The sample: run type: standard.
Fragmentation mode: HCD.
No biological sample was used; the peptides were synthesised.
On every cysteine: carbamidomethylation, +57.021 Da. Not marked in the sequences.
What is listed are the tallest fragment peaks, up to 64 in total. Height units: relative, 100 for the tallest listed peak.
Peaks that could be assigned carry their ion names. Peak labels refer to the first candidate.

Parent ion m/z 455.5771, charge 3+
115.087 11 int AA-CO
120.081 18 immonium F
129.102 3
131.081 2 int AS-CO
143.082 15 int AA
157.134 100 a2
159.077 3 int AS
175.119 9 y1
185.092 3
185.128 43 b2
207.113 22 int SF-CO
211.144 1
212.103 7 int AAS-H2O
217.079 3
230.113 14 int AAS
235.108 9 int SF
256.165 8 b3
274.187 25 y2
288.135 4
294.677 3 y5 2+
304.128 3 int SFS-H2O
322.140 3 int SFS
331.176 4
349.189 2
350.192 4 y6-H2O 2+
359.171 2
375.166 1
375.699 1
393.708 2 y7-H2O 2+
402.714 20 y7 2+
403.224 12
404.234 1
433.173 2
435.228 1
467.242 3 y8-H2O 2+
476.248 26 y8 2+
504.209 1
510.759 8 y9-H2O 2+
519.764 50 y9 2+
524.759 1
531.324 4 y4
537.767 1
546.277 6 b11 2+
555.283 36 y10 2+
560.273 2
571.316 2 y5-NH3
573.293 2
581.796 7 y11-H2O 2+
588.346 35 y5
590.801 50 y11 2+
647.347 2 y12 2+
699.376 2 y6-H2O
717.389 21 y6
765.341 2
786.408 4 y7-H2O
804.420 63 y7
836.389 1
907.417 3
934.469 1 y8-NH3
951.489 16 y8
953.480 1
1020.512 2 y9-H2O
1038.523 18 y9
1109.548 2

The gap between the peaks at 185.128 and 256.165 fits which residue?
The step is 71.037; alanine (A) has residue mass 71.037 and matches it.

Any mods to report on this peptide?
No modification to report.

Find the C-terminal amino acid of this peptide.
R (arginine).

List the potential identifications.
* ALAASFSEGKEVR (99%)

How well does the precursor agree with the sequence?
The computed m/z is 455.5771; the error is therefore -0.1 ppm.

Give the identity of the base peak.
m/z 157.134 is a2: the first 2 residues (AL), charge 1+, minus CO.

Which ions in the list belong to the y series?
y1, y2, y4, y5, y6, y7, y8, y9, y10, y11 and y12.

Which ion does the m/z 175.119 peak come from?
m/z 175.119 is labelled y1, which refers to the last residue (R), charge 1+.